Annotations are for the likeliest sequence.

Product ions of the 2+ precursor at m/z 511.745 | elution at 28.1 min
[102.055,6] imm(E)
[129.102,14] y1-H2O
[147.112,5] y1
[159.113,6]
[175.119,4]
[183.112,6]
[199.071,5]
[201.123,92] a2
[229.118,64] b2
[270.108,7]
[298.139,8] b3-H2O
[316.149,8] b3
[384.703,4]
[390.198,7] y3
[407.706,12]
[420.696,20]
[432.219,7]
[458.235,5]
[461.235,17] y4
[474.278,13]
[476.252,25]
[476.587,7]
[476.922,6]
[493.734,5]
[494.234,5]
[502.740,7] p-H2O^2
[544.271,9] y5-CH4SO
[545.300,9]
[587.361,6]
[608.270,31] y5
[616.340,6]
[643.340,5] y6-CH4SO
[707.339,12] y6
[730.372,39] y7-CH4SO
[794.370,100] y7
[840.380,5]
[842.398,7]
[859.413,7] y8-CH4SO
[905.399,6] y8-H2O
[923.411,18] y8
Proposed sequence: VESVM[+15.9949]ANEK - confident
Molecular formula: C41H71N11O17S; Theoretical neutral mass: 1021.4750 Da; Share of listed intensity explained: 73%; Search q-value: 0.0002; Protein's organism: Enterocloster hominis; Precursor neutral mass: 1021.475 Da; Order not shown by the fragments: N7-E8

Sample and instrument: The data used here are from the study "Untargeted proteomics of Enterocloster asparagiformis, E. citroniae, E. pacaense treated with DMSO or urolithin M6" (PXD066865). Sample conditions: material: cell lysate; treatment: vehicle (DMSO); time: 4 h. Digestion enzyme: trypsin. Acquisition instrument: Orbitrap Fusion.